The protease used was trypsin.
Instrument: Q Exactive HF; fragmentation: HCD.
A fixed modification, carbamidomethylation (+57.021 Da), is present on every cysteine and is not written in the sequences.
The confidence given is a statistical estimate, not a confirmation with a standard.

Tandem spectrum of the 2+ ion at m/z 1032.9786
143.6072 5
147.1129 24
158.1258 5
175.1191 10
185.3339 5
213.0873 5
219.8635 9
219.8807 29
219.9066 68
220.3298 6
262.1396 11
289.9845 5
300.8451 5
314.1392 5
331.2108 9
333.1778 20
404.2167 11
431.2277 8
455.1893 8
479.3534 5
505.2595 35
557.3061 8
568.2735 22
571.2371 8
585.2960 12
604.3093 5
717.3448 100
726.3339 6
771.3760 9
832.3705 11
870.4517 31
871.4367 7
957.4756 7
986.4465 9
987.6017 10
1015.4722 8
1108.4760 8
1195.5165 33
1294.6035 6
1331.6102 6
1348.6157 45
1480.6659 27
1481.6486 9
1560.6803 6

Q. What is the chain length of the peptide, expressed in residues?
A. Residues: 19.

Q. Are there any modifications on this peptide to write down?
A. Negative.

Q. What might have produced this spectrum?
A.
#1 KGDNGIWVSFEDPDTAADK, very high, 99%

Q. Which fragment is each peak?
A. 147.1129 = y1+, 158.1258 = a2+, 213.0873 = int DP, 262.1396 = y2+, 333.1778 = y3+, 404.2167 = y4+, 455.1893 = b5-NH3+, 505.2595 = y5+, 557.3061 = a6+, 568.2735 = b6-NH3+, 571.2371 = int PDTAAD, 585.2960 = b6+, 717.3448 = y7+, 771.3760 = b7+, 832.3705 = y8+, 870.4517 = b8+, 957.4756 = b9+, 1108.4760 = y10+, 1195.5165 = y11+, 1294.6035 = y12+, 1331.6102 = b12-NH3+, 1348.6157 = b12+, 1480.6659 = y13+, 1560.6803 = b14+